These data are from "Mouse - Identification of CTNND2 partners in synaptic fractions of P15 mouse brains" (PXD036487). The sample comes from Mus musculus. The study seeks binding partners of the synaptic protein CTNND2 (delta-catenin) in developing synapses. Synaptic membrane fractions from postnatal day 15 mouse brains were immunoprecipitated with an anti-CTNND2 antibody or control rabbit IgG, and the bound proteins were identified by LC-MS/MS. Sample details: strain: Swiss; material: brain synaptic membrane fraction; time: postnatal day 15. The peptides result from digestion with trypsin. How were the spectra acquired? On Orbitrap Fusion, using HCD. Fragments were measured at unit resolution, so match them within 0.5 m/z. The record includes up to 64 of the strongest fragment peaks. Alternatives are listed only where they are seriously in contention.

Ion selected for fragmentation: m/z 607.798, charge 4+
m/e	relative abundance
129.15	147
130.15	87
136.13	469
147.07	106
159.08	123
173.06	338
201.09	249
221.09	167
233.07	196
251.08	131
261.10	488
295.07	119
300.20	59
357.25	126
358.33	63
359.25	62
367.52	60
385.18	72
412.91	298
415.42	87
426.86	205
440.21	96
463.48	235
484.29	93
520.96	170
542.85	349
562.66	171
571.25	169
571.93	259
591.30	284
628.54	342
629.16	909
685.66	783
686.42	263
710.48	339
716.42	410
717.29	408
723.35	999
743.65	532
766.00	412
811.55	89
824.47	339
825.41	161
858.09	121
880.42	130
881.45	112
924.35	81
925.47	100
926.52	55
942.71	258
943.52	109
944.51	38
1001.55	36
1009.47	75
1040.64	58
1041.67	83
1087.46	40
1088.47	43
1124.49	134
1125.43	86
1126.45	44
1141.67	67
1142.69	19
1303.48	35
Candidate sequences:
#1 AEWRSSYEDYTDTPLEKPLK (confidence 0.99)
Modified residues: none
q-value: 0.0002
Species: Mus musculus
Order not fixed by the main ion series: A1-E2, W3-Y7, Y10-T11, P14-K17, P18-L19
Peak annotations: y1-H2O (129.15); imm(Y) (136.13); y1 (147.07); imm(W) (159.08); a2 (173.06); b2 (201.09); y3 (357.25); y7++ (412.91); y8++ (463.48); y9++ (520.96); b9++ or y10-H2O++ (562.66); y10++ or y14+++ (571.25); y12++ (710.48); y13-H2O++ (766.00); y7 (824.47); y7 isotope (825.41); b7 (880.42); y8 (925.47); y8 isotope (926.52); b8 (1009.47); y9 (1040.64); b9 (1124.49); b9 isotope (1125.43)